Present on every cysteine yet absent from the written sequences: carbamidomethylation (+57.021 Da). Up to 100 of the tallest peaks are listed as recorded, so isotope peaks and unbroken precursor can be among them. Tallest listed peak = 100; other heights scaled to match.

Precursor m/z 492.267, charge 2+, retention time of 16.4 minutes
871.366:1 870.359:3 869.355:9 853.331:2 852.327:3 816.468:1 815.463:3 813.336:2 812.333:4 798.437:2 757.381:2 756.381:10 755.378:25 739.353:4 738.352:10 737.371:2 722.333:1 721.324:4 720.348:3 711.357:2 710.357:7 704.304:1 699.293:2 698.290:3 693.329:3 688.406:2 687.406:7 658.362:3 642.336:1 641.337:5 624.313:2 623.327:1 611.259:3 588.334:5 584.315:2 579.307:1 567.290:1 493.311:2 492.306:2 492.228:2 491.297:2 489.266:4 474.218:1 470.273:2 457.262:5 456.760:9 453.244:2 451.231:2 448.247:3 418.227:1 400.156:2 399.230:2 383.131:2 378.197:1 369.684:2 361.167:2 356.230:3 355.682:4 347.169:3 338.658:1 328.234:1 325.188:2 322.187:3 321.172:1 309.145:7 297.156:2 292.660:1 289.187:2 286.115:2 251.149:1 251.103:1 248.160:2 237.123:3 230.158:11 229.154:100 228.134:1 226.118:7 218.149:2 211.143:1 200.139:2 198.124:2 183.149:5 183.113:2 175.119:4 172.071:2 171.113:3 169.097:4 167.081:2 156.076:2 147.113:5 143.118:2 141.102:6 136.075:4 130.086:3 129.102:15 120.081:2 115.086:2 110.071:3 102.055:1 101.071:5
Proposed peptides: {"KAGVNNGNPL": "high, 99%"}
Modified residues: none | Molecular formula: C41H70N14O14 | Share of listed intensity explained: 50% | Bond coverage: 6 of 9 | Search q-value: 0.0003 | From protein: Streptavidin (P22629) | Position in protein: 169-178 | Protein's organism: Streptomyces avidinii | Measured neutral mass: 982.519 Da | Termini: one end was not made by the enzyme | Stretches of unproven order: K1-A2, G3-V4, P9-L10
Fragment annotation:
m/z 229.154: y2
m/z 200.139: b2
m/z 356.230: b4
m/z 470.273: b5
m/z 584.315: b6
m/z 292.660: b6 2+
m/z 641.337: b7
m/z 321.172: b7 2+
m/z 755.378: b8
m/z 378.197: b8 2+
m/z 211.143: y2-H2O
m/z 325.188: y3-H2O
m/z 710.357: y7-NH3
m/z 183.113: b2-NH3
m/z 453.244: b5-NH3
m/z 567.290: b6-NH3
m/z 623.327: b7-H2O
m/z 624.313: b7-NH3
m/z 737.371: b8-H2O
m/z 738.352: b8-NH3
m/z 369.684: b8-NH3 2+
m/z 328.234: a4
m/z 172.071: int(NG)
m/z 228.134: int(AGV)
m/z 286.115: int(NNG)
m/z 400.156: int(NNGN)
m/z 230.158: y2 M+1
m/z 642.336: b7 M+1
m/z 711.357: y7-NH3 M+1
m/z 739.353: b8-NH3 M+1
m/z 756.381: b8 M+1
m/z 757.381: b8 M+2

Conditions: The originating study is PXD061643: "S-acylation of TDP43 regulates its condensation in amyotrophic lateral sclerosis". The sample was prepared from Homo sapiens. The sample: strain: SH-SY5Y; material: cells; genotype: TurboID-TDP43 C244A mutant; extract: streptavidin pull-down. The digestion used trypsin. Instrument and fragmentation method: Q Exactive, HCD.